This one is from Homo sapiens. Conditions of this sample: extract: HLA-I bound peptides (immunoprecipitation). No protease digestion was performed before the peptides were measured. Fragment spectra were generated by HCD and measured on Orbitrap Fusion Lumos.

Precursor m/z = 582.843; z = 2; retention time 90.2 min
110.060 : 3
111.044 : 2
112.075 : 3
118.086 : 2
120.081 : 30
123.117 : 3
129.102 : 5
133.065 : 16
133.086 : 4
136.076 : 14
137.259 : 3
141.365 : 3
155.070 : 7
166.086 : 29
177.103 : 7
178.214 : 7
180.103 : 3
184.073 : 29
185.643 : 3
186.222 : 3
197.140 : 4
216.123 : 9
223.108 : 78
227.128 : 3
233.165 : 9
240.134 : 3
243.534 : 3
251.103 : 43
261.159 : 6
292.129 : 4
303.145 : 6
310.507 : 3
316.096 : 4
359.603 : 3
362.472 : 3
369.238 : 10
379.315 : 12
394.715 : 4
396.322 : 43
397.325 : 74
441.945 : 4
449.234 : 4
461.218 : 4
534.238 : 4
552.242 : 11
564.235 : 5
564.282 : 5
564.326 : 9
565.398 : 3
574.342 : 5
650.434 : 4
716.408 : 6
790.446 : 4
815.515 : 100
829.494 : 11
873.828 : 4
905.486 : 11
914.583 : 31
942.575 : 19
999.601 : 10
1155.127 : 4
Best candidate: SYVPRILLGF
Certainty: 0.60
Other possibilities: SYVPRLLLGF, probability 0.40
Leucine and isoleucine cannot be told apart here.
Observed mass: 1163.671 Da
Fragment assignments (top candidate): 166.086 y1, 223.108 y2, 815.515 y7, 914.583 y8, 251.103 b2, 716.408 b6, 829.494 b7, 942.575 b8, 999.601 b9, 650.434 int PRILLG, 120.081 F immonium, 136.076 Y immonium